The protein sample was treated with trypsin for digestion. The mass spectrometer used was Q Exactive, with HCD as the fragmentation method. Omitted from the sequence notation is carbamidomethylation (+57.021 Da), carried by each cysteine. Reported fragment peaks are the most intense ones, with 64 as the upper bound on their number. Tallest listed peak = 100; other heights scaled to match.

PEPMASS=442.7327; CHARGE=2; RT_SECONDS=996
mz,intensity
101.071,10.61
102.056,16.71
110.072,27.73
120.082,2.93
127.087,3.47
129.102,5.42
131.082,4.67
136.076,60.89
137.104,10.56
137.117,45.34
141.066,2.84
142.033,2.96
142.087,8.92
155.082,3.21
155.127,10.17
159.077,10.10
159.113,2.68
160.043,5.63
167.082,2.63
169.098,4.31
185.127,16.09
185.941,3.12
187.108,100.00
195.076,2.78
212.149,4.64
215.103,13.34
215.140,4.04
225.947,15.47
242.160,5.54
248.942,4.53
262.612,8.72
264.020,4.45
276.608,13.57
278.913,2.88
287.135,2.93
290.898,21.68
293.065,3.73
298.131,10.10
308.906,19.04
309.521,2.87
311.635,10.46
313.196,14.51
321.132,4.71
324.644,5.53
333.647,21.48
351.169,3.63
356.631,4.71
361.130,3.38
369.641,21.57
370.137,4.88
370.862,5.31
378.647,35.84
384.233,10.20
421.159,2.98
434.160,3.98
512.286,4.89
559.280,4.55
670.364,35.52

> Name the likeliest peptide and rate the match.
DVSAQATGK[Label:13C(6)15N(2)] (prob. 99%)

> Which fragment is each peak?
187.108 [a2], 137.117 [y1-H2O], 670.364 [y7], 313.196 [y3], 215.103 [b2], 101.071 [immonium Q], 384.233 [y4], 155.127 [y1], 212.149 [y2], 287.135 [SAQ internal]